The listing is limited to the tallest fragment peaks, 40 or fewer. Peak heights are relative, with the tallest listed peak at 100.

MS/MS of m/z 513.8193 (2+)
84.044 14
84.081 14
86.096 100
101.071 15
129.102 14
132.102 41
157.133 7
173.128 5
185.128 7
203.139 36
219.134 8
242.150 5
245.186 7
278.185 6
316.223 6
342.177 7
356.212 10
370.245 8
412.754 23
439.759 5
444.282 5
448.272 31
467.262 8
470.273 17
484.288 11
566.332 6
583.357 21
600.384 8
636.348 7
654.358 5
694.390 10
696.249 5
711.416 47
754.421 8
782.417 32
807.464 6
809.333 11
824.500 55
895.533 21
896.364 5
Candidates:
1. KLQNVQIAL, very high, 99%
Modified residues: none; Formula: C46H83N13O13; Theoretical neutral mass: 1025.6233 Da; Explained intensity: 77%; From protein: Plectin (PLEC, Q15149); Location: 236-244; Organism: Homo sapiens; Measured neutral mass: 1025.624 Da
Explained peaks: 132.102 (y1 +L); 203.139 (y2 +A); 316.223 (y3 +I); 444.282 (y4 +Q); 370.245 (b3 +KLQ); 484.288 (b4 +N); 583.357 (b5 +V); 711.416 (b6 +Q); 356.212 (b6 2+); 824.500 (b7 +I); 412.754 (b7 2+); 895.533 (b8 +A); 448.272 (b8 2+); 185.128 (y2-H2O); 467.262 (b4-NH3); 566.332 (b5-NH3); 694.390 (b6-NH3); 439.759 (b8-NH3 2+); 242.150 (internal LQ); 342.177 (internal QNV); 84.044 (imm(Q-NH3)); 84.081 (imm(K-NH3)); 86.096 (imm(L/I)); 101.071 (imm(Q))

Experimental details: The sample originates from Homo sapiens. Experimental condition: run type: fraction series; strain: SK-N-MC expressing HLA-A*02:01; material: cells; health: Ewing sarcoma; treatment: interferon gamma; dose: 100 IU/mL; time: 24 h; extract: HLA class I peptides (bb7.2 immunoprecipitation); fraction: 1. Note that the peptides were measured with no protease digestion. Fragmentation: HCD; instrument: Orbitrap Fusion.